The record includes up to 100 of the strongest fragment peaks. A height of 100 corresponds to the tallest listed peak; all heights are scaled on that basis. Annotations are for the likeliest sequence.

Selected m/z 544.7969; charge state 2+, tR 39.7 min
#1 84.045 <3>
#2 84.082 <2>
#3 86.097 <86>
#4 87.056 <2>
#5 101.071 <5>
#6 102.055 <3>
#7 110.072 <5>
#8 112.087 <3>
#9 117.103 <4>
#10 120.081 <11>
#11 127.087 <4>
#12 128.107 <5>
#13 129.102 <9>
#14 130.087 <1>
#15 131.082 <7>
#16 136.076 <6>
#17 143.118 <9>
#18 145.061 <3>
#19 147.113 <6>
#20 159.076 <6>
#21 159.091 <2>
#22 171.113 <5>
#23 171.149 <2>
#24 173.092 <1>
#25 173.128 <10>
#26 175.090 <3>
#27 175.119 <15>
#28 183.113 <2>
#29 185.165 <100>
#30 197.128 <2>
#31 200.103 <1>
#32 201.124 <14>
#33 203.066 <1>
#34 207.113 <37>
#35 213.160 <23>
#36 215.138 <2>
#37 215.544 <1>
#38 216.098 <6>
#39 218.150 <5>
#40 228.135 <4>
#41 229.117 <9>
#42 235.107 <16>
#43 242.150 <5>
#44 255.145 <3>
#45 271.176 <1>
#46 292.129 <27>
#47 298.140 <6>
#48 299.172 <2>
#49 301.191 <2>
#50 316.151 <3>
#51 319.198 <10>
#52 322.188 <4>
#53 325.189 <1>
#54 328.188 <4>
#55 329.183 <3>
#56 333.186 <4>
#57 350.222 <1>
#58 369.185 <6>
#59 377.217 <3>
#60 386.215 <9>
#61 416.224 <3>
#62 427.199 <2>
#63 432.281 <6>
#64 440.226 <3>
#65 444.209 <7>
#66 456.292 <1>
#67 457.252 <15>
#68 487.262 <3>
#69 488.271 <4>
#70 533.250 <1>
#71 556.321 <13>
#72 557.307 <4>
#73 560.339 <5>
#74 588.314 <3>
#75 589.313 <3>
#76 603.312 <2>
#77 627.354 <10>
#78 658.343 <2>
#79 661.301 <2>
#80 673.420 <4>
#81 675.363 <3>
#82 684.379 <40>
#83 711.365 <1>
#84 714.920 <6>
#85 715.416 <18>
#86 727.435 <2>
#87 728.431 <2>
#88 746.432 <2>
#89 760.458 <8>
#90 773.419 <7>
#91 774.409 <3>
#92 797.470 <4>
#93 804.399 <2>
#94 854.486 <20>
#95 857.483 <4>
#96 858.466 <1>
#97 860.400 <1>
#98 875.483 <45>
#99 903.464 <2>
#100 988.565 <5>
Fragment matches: [(86.10, "imm. L/I"), (684.38, "y7"), (207.11, "a2"), (292.13, "b3"), (854.49, "y9"), (235.11, "b2"), (457.25, "y4"), (175.12, "y1"), (556.32, "y5"), (120.08, "imm. F"), (627.35, "y6"), (386.22, "y3"), (369.19, "y3-NH3"), (242.15, "int LGA"), (228.14, "int GLG"), (797.47, "y8"), (440.23, "y4-NH3"), (112.09, "imm. R-NH3"), (299.17, "int GLGA"), (87.06, "imm. N")]
Candidates, best first: {"SFGLGAVAPNR": "very strong, 99%"}
Mods: none
Molecular formula: C48H77N15O14
Precursor mass error: +1.7 ppm
Cleavages seen: 8 of 10
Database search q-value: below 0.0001
Source protein: Small ribosomal subunit biogenesis GTPase RsgA (rsgA, Q0RD33)
Species: Frankia alni
Observed mass: 1087.579 Da

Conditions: The sample was taken from Frankia alni ACN14a. Protease used: trypsin. Instrument = Q Exactive.